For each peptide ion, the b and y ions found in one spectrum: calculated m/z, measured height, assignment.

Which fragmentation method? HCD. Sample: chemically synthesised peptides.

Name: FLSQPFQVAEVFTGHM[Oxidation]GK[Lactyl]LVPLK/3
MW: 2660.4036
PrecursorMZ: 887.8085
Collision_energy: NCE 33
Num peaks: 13
147.113 25 y1
260.197 7 y2
261.160 90 b2
348.192 12 b3
357.250 100 y3
456.318 13 y4
555.821 6 y9^2
708.389 7 y12^2
907.498 11 y16^2
971.527 10 y17^2
1093.588 29 y19^2
1167.655 11 y10
1415.771 15 y12

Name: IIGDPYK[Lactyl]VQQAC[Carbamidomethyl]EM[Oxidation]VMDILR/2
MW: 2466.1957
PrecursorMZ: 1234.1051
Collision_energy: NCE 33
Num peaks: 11
175.119 100 y1
227.175 31 b2
288.203 33 y2
399.224 21 b4
401.287 38 y3
496.277 12 b5
516.314 22 y4
647.354 17 y5
787.880 17 b13^2
958.524 19 b8
1147.049 16 b19^2

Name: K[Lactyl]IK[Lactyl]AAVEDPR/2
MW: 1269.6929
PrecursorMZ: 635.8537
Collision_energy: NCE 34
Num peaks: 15
175.119 11 y1
272.172 100 y2
314.207 9 b2
387.199 1 y3
514.324 11 b3
516.241 1 y4
585.361 4 b4
615.310 3 y5
656.398 2 b5
686.347 10 y6
755.466 1 b6
757.384 13 y7
957.500 23 y8
999.536 2 b8
1070.584 4 y9

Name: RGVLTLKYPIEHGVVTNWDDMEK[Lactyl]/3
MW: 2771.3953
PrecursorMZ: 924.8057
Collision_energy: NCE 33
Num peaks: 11
157.103 18 b3^2
348.177 79 y2
479.217 71 y3
594.244 100 y4
709.271 56 y5
895.350 34 y6
1009.393 26 y7
1110.441 72 y8
1174.067 83 y19^2
1209.509 71 y9
1277.642 16 b22^2

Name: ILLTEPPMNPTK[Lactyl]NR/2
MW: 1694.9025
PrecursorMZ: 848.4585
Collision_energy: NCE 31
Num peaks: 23
175.119 23 y1
227.175 44 b2
289.162 4 y2
340.259 7 b3
441.307 1 b4
466.735 2 y7^2
489.278 1 y3
515.261 7 y8^2
563.787 85 y9^2
570.350 3 b5
590.326 1 y4
667.403 1 b6
687.378 10 y5
761.403 1 b13^2
801.421 14 y6
932.462 5 y7
1029.515 13 y8
1126.567 100 y9
1207.639 1 b11
1255.610 11 y10
1356.658 10 y11
1469.742 3 y12
1521.798 1 b13

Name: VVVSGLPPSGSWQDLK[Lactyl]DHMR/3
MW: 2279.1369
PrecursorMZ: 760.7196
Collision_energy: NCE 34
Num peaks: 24
175.119 13 y1
199.144 36 b2
298.213 5 b3
306.159 3 y2
385.245 2 b4
442.266 3 b5
443.218 28 y3
555.350 2 b6
558.245 6 y4
722.836 1 y11^2
758.361 6 y5
766.352 5 y12^2
814.878 19 y13^2
863.404 100 y14^2
871.445 14 y6
986.472 9 y7
991.973 2 y17^2
1114.531 7 y8
1300.610 6 y9
1387.642 1 y10
1444.664 4 y11
1531.696 6 y12
1628.749 9 y13
1725.801 4 y14

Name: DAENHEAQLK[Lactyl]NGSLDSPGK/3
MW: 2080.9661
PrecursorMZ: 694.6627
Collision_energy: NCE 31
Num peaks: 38
147.113 21 y1
187.071 21 b2
204.134 17 y2
301.187 91 y3
308.669 1 y6^2
316.114 4 b3
348.633 1 b6^2
384.151 7 b7^2
388.219 52 y4
430.157 1 b4
448.181 11 b8^2
503.246 25 y5
504.723 5 b9^2
537.775 6 y10^2
567.216 15 b5
594.317 3 y11^2
604.781 3 b10^2
616.330 23 y6
658.346 3 y12^2
661.802 2 b11^2
690.313 10 b12^2
696.258 23 b6
703.362 23 y7
760.384 50 y8
767.295 37 b7
790.371 1 b14^2
826.916 1 y15^2
874.427 100 y9
883.937 2 y16^2
895.354 71 b8
939.927 1 b17^2
1008.438 64 b9
1074.543 16 y10
1187.627 8 y11
1208.554 6 b10
1379.619 1 b12
1386.722 1 y13
1466.651 1 b13